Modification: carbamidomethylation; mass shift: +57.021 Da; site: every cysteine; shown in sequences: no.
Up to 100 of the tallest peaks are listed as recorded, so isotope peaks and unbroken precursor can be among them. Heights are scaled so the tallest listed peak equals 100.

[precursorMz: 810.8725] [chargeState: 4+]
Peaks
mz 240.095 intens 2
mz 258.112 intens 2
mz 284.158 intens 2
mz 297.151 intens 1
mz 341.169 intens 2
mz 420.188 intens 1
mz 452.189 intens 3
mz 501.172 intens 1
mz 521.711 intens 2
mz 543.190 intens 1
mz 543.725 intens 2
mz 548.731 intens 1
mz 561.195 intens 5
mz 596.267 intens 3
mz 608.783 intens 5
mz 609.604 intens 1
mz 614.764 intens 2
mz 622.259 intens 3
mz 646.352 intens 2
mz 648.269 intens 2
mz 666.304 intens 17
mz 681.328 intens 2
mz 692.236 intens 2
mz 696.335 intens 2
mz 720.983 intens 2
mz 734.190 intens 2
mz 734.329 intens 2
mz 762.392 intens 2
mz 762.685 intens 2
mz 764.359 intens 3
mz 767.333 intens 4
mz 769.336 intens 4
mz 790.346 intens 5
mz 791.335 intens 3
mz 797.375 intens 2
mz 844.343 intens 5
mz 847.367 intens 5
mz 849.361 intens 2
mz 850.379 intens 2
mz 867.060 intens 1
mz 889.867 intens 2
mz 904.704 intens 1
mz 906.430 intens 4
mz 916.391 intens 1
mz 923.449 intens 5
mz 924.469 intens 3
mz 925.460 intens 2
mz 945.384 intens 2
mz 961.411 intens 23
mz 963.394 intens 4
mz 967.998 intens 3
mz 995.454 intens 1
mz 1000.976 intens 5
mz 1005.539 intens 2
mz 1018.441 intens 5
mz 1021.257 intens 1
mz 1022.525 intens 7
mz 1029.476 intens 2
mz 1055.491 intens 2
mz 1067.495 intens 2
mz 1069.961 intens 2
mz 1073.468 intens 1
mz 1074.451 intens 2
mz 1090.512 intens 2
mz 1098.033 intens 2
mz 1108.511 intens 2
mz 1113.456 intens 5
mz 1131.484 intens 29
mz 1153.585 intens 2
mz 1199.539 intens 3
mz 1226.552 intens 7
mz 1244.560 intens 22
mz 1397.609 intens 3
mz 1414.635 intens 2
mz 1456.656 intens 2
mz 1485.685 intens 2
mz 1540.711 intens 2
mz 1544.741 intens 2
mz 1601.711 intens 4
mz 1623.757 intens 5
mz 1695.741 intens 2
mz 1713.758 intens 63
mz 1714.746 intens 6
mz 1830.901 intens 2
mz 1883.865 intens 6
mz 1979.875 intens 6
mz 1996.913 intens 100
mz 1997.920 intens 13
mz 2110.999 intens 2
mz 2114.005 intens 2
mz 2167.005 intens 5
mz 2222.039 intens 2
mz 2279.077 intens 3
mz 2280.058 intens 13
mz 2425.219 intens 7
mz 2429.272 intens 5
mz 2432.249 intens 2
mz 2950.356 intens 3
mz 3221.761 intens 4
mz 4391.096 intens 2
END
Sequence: GHP[Oxidation]GSP[Oxidation]GPAGNP[Oxidation]GLP[Oxidation]GLP[Oxidation]GSMGDMVNYDDIKR, probability 70%
Fragment ions: 646.352: y(5), 923.449: y(7), 1022.525: y(8), 1153.585: y(9), 1456.656: y(12), 1713.758: y(15), 1883.865: y(17), 1996.913: y(18), 666.304: y(18)+++, 1055.491: y(19)++, 2167.005: y(20), 2280.058: y(21), 452.189: b(5), 622.259: b(7), 790.346: b(9), 847.367: b(10), 961.411: b(11), 1074.451: b(12), 1131.484: b(13), 1244.560: b(14), 1414.635: b(16), 764.359: b(17)++, 906.430: y(7)-NH3, 1695.741: y(15)-H2O, 1979.875: y(18)-NH3, 1113.456: b(13)-H2O, 1226.552: b(14)-H2O, 1397.609: b(16)-NH3, 1623.757: b(18)-NH3, 284.158: P[Oxidation]GL internal, 561.195: P[Oxidation]GSMGD internal, 1714.746: y(15) iso1, 1997.920: y(18) iso1

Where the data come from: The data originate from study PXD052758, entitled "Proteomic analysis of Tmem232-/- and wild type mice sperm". In terms of species, the sample is from Mus musculus. Sample conditions: material: sperm from caudal epididymis; time: 8 weeks old; multiplexed genotypes: Tmem232 knockout and wild type. Digest: trypsin. MS instrument: timsTOF Pro. Charge deconvolution was applied to those fragments whose charge was readable.